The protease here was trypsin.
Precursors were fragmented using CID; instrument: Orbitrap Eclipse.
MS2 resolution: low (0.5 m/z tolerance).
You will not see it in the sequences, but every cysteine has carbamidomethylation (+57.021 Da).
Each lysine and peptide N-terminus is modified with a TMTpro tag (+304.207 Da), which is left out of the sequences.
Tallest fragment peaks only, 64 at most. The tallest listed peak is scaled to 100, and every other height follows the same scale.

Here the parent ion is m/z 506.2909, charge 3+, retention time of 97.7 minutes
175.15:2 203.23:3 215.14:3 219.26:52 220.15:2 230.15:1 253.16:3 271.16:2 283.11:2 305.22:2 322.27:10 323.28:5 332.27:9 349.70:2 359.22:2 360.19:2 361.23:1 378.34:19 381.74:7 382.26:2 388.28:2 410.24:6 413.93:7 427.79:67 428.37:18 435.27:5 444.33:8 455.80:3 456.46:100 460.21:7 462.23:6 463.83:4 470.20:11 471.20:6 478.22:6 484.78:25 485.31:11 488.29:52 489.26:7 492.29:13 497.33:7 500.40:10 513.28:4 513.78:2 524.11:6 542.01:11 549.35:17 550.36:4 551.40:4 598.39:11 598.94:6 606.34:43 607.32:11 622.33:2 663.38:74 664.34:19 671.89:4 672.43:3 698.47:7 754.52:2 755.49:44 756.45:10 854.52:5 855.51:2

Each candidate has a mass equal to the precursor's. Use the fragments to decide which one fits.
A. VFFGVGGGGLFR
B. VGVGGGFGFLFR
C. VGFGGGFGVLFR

Answer: A
Count of matched b and y ions: 14 for A, 3 for B and 3 for C.

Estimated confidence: almost certain
Fragment ions: y1 = 175.15; y2 = 322.27; y3 = 435.27; y4 = 492.29; y5 = 549.35; y6 = 606.34; y7 = 663.38; y7^2+ = 332.27; y8^2+ = 381.74; y9^2+ = 410.24; b2 = 551.40; b3 = 698.47; b4 = 755.49; b4^2+ = 378.34; b5 = 854.52; b5^2+ = 427.79; b6^2+ = 456.46; b7^2+ = 484.78; b8^2+ = 513.28; b9^2+ = 542.01; b10^2+ = 598.39; b11^2+ = 671.89; precursor-18^3+ = 500.40; y5 13C = 550.36; y6 13C = 607.32; y7 13C = 664.34; b4 13C = 756.45; b5 13C = 855.51